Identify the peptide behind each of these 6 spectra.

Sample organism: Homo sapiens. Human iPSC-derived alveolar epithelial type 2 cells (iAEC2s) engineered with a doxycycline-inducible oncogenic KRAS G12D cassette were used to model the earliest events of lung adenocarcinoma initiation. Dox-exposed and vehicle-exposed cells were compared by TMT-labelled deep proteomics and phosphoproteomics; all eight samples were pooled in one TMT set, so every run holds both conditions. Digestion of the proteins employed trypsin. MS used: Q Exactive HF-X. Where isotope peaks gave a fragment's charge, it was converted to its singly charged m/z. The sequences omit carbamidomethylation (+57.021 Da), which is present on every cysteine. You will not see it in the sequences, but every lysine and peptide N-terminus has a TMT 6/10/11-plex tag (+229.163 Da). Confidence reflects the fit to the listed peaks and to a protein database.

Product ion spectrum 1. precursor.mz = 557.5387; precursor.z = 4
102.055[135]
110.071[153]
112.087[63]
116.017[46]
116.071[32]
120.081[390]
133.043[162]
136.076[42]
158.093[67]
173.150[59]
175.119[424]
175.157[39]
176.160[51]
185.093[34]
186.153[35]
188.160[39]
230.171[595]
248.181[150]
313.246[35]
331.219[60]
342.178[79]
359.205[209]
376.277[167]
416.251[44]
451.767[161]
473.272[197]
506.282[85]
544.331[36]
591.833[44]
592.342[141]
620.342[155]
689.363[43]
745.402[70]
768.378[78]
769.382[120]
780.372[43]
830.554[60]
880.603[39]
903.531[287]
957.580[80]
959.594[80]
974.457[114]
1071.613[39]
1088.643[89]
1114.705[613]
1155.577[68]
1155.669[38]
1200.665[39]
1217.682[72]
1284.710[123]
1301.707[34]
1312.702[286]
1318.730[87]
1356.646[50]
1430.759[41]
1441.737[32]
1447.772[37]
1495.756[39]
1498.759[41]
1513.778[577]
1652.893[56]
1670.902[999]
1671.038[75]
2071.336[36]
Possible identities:
* WGFCETEEEAAKRR: 0.99
Annotated peaks:
mz,ion
230.171,whole tag
175.119,y1
120.081,immonium F
473.272,b2
133.043,immonium C(cam)
620.342,b3
592.342,a3
102.055,immonium E
1088.643,y7
1318.730,y9
959.594,y6
1217.682,y8
158.093,y1-NH3
112.087,immonium R-NH3
830.554,y5
331.219,y2
416.251,b1
780.372,b4
1430.759,y10-NH3
1071.613,y7-NH3
1200.665,y8-NH3
1447.772,y10
1301.707,y9-NH3

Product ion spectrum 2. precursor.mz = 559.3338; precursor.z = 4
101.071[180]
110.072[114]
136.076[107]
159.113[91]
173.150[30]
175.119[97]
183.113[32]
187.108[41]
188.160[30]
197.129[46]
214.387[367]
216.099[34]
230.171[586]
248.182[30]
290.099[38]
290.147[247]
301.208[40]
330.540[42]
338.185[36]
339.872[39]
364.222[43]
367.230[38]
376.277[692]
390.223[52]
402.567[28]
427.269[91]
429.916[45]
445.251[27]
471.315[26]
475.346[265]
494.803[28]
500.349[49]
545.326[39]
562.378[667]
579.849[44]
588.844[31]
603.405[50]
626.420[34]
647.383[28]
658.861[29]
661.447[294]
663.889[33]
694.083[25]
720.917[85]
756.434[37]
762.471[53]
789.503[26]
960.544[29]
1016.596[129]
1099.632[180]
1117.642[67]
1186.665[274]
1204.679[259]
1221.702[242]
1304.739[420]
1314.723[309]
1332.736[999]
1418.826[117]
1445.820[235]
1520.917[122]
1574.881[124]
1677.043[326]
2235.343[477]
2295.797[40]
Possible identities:
* HEKYTSQLQVSVK: 0.99
Annotated peaks:
mz,ion
1332.736,b7
376.277,y1
562.378,y3
230.171,whole tag
1304.739,a7
1314.723,b7-H2O
661.447,y4
1186.665,b6-H2O
475.346,y2
1204.679,b6
1445.820,b8
1099.632,b5-H2O
101.071,immonium Q
1016.596,b4
110.072,immonium H
136.076,immonium Y
427.269,b3^2+
159.113,internal VS-CO
1117.642,b5
187.108,internal VS
367.230,b1
216.099,internal SQ
789.503,y5

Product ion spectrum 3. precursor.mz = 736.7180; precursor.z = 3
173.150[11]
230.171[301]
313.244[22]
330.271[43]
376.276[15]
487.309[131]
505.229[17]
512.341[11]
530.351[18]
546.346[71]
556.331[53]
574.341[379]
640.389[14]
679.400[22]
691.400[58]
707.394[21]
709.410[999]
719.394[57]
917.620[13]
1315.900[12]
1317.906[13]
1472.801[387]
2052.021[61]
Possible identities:
* CDFEGCNKVYTK: 0.90
Annotated peaks:
mz,ion
230.171,whole tag
505.229,b2
376.276,y1
640.389,y3

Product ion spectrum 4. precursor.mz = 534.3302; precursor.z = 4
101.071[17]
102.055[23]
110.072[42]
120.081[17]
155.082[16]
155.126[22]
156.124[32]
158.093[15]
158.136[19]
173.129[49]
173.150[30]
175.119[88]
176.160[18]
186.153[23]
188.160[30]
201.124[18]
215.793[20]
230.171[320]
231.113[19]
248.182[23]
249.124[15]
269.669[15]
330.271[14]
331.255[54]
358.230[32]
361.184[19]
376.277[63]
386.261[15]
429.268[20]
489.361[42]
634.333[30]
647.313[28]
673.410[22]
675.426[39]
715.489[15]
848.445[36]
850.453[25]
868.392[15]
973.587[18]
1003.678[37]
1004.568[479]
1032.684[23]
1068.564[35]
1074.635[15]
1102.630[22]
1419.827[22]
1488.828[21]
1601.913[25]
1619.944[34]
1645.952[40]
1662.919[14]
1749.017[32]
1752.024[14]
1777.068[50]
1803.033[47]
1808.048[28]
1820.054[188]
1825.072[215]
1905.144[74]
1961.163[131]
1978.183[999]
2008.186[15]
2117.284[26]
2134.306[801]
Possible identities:
* QKSGNEKGELK: 0.90
Annotated peaks:
mz,ion
2134.306,precursor
230.171,whole tag
376.277,y1
1777.068,y10
489.361,y2
1645.952,b9
675.426,y4
358.230,b1
1032.684,y5
102.055,immonium E
1419.827,y9
1102.630,b6
973.587,b5
101.071,immonium Q
715.489,b2
1074.635,a6

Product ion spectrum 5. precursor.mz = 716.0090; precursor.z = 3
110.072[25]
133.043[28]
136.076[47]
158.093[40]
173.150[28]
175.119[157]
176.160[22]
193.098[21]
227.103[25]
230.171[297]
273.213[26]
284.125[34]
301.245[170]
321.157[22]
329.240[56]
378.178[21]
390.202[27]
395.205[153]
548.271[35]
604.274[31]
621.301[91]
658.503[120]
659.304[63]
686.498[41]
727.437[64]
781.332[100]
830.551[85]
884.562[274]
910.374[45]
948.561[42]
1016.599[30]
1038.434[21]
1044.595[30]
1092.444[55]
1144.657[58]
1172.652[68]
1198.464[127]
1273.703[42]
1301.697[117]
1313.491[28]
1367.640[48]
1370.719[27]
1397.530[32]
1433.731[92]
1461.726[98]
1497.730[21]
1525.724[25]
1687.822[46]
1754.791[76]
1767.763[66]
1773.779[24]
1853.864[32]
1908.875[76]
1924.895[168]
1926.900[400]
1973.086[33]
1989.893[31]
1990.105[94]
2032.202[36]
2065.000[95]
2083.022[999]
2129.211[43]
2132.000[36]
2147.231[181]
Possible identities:
* VKM[+15.9949]DCQECPEGYR: 0.99
Annotated peaks:
mz,ion
230.171,whole tag
884.562,b4-CH4SO
301.245,a1
175.119,y1
395.205,y3
1198.464,y9
658.503,a2
1301.697,b7-CH4SO
781.332,y6
1461.726,b8-CH4SO
621.301,y5
1172.652,b6-CH4SO
329.240,b1
136.076,immonium Y
1687.822,b10-CH4SO
910.374,y7
948.561,b4
686.498,b2
158.093,y1-NH3
284.125,internal PEG
604.274,y5-NH3
1044.595,b5-CH4SO
133.043,immonium C(cam)
1313.491,y10
1525.724,b8
321.157,y2-NH3
378.178,y3-NH3
1038.434,y8
1497.730,a8

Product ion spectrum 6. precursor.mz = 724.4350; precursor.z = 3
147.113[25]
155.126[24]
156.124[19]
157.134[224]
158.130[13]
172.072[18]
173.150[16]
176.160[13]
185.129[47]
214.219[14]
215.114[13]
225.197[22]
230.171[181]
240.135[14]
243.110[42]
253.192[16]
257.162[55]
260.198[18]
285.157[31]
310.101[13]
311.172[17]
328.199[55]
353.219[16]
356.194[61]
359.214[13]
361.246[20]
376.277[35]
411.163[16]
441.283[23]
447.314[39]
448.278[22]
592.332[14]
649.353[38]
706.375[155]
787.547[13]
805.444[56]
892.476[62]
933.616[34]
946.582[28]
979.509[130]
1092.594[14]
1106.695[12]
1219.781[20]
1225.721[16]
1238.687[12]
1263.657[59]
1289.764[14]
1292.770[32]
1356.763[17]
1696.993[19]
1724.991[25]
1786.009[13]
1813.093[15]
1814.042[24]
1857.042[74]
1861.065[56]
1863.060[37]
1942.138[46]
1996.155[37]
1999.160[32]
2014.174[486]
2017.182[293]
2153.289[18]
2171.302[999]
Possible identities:
* EKVMYEKEAK: 0.90
Annotated peaks:
mz,ion
2171.302,precursor
230.171,whole tag
447.314,y2
376.277,y1
933.616,y4
946.582,b4
1724.991,b8
1696.993,a8
1356.763,y7
1225.721,y6
1813.093,y9
359.214,b1
787.547,a3
1238.687,b6